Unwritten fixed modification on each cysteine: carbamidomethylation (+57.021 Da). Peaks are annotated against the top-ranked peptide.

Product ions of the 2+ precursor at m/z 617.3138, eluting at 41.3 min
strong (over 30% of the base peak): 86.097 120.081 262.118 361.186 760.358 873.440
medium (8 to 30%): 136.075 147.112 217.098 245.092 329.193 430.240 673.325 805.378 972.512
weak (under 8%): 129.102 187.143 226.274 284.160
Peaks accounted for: 329.193 (y3); 430.240 (y4); 673.325 (y6); 760.358 (y7); 873.440 (y8); 972.512 (y9); 262.118 (b2); 361.186 (b3); 245.092 (b2-NH3); 86.097 (imm. L/I); 120.081 (imm. F)
Candidate sequences:
1. FNVLSNETPGR - firm, 99%
Chemical formula: C53H84N16O18; Calculated monoisotopic mass: 1232.6149 Da; Mass error: -1.5 ppm; Explained intensity: 88%; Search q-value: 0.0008

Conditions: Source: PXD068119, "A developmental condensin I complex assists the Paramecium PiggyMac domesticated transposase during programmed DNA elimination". Derived from Paramecium tetraurelia. Protein cleavage by trypsin. The instrument in this experiment was timsTOF Pro 2.